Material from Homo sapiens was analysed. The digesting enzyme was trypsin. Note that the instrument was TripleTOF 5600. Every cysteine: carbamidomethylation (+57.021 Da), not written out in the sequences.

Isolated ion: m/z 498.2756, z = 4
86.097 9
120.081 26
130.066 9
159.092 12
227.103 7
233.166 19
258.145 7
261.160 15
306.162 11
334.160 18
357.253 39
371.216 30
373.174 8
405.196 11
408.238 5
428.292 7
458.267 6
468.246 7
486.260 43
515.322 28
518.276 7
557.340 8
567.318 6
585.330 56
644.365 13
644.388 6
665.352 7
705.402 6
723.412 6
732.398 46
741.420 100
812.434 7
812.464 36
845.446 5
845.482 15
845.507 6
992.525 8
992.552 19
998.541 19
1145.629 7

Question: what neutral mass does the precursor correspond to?
From (m/z − 1.00728) × 4 we get 1989.073 Da.

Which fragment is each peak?
* 357.253 = y_3
* 428.292 = y_4
* 515.322 = y_5
* 644.365 = y_6
* 741.420 = y_7
* 371.216 = y_7^2+
* 812.464 = y_8
* 998.541 = y_9
* 258.145 = b_2
* 373.174 = b_3
* 486.260 = b_4
* 585.330 = b_5
* 732.398 = b_6
* 845.482 = b_7
* 992.552 = b_8
* 723.412 = y_7-H2O
* 468.246 = b_4-H2O
* 567.318 = b_5-H2O
* 665.352 = b_11-NH3^2+
* 458.267 = a_4
* 227.103 = internal PE
* 233.166 = internal FI-CO
* 261.160 = internal FI
* 306.162 = internal FW-CO
* 334.160 = internal FW
* 405.196 = internal FWA
* 518.276 = internal IFWA
* 86.097 = immonium L/I
* 120.081 = immonium F
* 159.092 = immonium W

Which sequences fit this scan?
KEDLVFIFWAPESAPLK - near certain

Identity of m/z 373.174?
The peak at m/z 373.174 is b_3: the first 3 residues (KED), charge 1+.

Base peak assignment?
Identity of m/z 741.420: y_7 - the last 7 residues (PESAPLK), charge 1+.

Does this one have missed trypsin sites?
Yes, 1: after K1.